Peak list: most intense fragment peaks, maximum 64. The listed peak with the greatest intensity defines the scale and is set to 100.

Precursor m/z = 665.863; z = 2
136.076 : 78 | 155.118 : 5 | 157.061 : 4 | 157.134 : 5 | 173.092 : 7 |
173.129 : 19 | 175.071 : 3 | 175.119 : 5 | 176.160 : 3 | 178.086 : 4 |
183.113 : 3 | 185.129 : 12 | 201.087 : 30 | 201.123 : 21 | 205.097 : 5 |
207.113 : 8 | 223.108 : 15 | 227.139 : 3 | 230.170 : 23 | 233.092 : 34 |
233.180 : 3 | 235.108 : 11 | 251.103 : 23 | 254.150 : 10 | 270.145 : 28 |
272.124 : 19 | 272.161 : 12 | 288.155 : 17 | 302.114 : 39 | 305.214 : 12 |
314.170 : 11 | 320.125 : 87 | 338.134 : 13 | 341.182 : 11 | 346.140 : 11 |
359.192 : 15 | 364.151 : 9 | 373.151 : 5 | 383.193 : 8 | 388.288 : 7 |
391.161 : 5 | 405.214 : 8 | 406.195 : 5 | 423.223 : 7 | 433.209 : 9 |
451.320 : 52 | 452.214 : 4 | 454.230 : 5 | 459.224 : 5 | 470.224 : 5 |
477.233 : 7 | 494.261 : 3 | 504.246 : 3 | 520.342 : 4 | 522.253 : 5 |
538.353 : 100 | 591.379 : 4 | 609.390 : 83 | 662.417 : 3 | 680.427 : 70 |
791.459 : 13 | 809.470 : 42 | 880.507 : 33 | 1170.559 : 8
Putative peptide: YSSLAEAASK(tmtpro)
Assignment confidence: 99%
Could also be: nothing close
Molecular formula: C52[13C]7H96N12[15N]2O20 | Theoretical neutral mass: 1329.7101 Da | Bonds covered: 8 of 9 | Residues whose order the peaks leave open: Y1-S2
Peak assignments: [(136.076, "Y immonium"), (157.061, "internal-SS-H2O"), (157.134, "internal-LA-CO"), (173.092, "internal-AE-CO"), (173.129, "internal-SL-CO"), (175.071, "internal-SS"), (183.113, "internal-SL-H2O"), (185.129, "internal-LA"), (201.087, "internal-AE"), (201.123, "internal-SL"), (223.108, "a2"), (233.092, "b2-H2O"), (251.103, "b2"), (254.150, "internal-SLA-H2O"), (270.145, "internal-SSL-H2O"), (272.124, "internal-AEA"), (272.161, "internal-SLA"), (288.155, "internal-SSL"), (305.214, "tag ion"), (314.170, "internal-LAE"), (320.125, "b3-H2O"), (338.134, "b3"), (359.192, "internal-SSLA"), (433.209, "b4-H2O"), (451.320, "y1"), (494.261, "a5"), (504.246, "b5-H2O"), (520.342, "y2-H2O"), (522.253, "b5"), (538.353, "y2"), (591.379, "y3-H2O"), (609.390, "y3"), (662.417, "y4-H2O"), (680.427, "y4"), (791.459, "y5-H2O"), (809.470, "y5"), (880.507, "y6")]

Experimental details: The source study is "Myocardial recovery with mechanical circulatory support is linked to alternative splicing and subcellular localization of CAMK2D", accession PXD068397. The sample analysed here came from Homo sapiens. The digestion used trypsin. Tandem mass spectra were obtained on Q Exactive HF-X. Fragment m/z values are singly charged equivalents where a charge could be assigned, and as recorded otherwise.